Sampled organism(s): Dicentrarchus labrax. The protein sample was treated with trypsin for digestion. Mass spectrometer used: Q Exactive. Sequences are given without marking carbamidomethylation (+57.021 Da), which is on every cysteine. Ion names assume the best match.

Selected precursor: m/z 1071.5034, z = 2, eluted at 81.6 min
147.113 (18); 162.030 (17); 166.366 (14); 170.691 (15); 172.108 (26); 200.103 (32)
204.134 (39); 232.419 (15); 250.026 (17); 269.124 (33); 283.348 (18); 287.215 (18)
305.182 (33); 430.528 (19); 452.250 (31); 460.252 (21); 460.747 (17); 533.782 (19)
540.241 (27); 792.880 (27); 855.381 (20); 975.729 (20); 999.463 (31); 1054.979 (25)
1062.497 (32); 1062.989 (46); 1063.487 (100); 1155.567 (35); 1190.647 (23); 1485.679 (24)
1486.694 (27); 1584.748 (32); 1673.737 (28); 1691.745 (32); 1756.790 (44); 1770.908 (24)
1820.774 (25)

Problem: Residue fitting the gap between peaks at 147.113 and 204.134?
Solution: Subtraction gives 57.021, which matches the residue mass of glycine (G) (57.021).

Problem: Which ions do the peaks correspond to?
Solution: 147.113 (y1+), 204.134 (y2+), 305.182 (y3+), 452.250 (y4+), 999.463 (y9+), 1155.567 (y10+), 1485.679 (y13+), 1584.748 (y14+), 792.880 (y14++), 1756.790 (y16+), 200.103 (b2+), 269.124 (b3-H2O+), 540.241 (b6-H2O+), 855.381 (b9-NH3+), 1673.737 (b16-NH3+), 1820.774 (b17-NH3+), 172.108 (a2+), 1062.497 (precursor-H2O++), 1062.989 (precursor-NH3++), 1063.487 (precursor-NH3++ isotope), 1486.694 (y13+ isotope)

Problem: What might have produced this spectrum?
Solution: QASVGDVNTDRPGMFDFTGK
Assignment confidence: very strong

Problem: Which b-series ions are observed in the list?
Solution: b2.